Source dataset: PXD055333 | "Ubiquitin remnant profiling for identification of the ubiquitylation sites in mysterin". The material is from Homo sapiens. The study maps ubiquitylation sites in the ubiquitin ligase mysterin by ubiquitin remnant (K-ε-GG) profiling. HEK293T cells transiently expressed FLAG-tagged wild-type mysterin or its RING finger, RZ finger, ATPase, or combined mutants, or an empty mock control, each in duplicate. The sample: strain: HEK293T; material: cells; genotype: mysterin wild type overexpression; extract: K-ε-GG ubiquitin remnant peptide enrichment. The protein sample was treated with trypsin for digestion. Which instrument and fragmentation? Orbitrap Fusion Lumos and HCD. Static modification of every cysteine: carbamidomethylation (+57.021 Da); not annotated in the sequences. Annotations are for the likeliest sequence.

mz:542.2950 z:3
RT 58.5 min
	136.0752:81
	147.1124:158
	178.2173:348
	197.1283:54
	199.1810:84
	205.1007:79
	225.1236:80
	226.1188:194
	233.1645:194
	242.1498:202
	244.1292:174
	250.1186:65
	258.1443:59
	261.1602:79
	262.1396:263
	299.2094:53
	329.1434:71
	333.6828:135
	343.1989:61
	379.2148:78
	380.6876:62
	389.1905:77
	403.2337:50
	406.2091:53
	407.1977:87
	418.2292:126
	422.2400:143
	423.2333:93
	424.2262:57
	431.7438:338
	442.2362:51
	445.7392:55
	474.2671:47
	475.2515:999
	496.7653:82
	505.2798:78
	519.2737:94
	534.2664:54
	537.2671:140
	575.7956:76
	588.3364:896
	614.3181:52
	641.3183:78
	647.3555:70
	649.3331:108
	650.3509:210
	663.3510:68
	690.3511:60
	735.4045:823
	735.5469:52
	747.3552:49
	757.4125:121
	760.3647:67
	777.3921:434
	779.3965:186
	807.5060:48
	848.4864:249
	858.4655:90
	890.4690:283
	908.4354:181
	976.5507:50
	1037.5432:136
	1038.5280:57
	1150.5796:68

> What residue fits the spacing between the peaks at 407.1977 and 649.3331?
The distance between the peaks is 242.1354, which fits the residue mass of lysine (K) with a diglycine remnant of ubiquitin, 242.1379.

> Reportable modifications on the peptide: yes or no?
Yes, a diglycine remnant of ubiquitin on K4.

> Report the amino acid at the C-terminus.
It is lysine (K).

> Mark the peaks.
- Y immonium, 136.0752
- y1, 147.1124
- b2-18, 226.1188
- int(IF-28), 233.1645
- int(QI), 242.1498
- b2, 244.1292
- int(IF), 261.1602
- y2, 262.1396
- int(GGVD), 329.1434
- y3-18, 343.1989
- b5-17^2+, 380.6876
- int(YK(gg)), 406.2091
- b3, 407.1977
- y4, 418.2292
- b6^2+, 445.7392
- y5, 475.2515
- b7^2+, 519.2737
- int(YK(gg)Q), 534.2664
- y6, 588.3364
- int(YK(gg)QI), 647.3555
- b4, 649.3331
- y7, 735.4045
- b5-17, 760.3647
- b5, 777.3921
- y8, 848.4864
- b6, 890.4690
- y9, 976.5507
- b7, 1037.5432

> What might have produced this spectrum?
1) DKYK(gg)QIFLGGVDK - confident, 98%

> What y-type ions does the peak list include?
y1, y2, y4, y5, y6, y7, y8 and y9.

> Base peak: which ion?
Ion: y5. m/z: 475.2515. Corresponds to the last 5 residues (GGVDK), charge 1+.